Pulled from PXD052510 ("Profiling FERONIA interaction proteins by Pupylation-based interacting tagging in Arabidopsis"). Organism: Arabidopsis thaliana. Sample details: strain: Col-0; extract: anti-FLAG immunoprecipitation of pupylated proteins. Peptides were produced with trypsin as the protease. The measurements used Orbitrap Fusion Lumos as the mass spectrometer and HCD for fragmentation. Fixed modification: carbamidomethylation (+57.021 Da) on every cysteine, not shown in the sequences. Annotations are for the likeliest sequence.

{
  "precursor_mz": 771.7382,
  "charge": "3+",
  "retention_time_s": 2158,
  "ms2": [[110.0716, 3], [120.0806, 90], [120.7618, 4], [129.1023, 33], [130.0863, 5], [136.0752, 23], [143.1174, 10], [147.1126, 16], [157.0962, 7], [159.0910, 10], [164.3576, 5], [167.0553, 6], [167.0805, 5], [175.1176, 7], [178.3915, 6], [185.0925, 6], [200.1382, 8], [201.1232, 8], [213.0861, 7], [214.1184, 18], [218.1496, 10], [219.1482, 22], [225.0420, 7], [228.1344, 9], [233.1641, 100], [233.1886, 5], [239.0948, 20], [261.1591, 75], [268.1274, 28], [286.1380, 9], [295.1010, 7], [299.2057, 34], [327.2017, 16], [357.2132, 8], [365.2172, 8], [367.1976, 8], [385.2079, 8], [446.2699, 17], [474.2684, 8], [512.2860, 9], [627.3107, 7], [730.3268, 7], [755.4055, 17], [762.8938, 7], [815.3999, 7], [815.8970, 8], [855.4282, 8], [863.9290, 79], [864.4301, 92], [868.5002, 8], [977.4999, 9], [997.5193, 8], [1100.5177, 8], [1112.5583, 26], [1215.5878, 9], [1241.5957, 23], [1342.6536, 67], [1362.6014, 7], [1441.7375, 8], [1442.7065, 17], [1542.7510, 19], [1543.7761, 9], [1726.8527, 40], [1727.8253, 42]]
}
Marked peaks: [(120.0806, "imm F"), (129.1023, "y1-H2O"), (130.0863, "y1-NH3"), (147.1126, "y1"), (157.0962, "int. VG"), (167.0805, "int. PS-H2O"), (185.0925, "int. PS"), (200.1382, "y2-H2O"), (201.1232, "y2-NH3"), (214.1184, "int. VGG"), (218.1496, "y2"), (228.1344, "int. GGI"), (233.1641, "a2"), (261.1591, "b2"), (268.1274, "int. PST-H2O"), (286.1380, "int. PST"), (327.2017, "int. VGGI"), (357.2132, "int. LKD"), (365.2172, "y3"), (385.2079, "int. PSTV"), (474.2684, "b5"), (512.2860, "y4"), (627.3107, "y5"), (755.4055, "y6"), (815.3999, "y14 2+"), (815.8970, "y14 2+ isotope"), (863.9290, "y15 2+"), (864.4301, "y15 2+ isotope"), (868.5002, "y7"), (977.4999, "y18 2+"), (997.5193, "y8"), (1112.5583, "y9"), (1241.5957, "y10"), (1342.6536, "y11"), (1441.7375, "y12"), (1542.7510, "y13"), (1726.8527, "y15")]
Matches:
  IFVGGIPSTVTEDELKDFFAK, probability 0.99
Modified residues: none; Calculated mass: 2312.1940 Da; Mass error: -0.5 ppm; Precursor neutral mass: 2312.193 Da; Residues the ladder does not order: I1-F2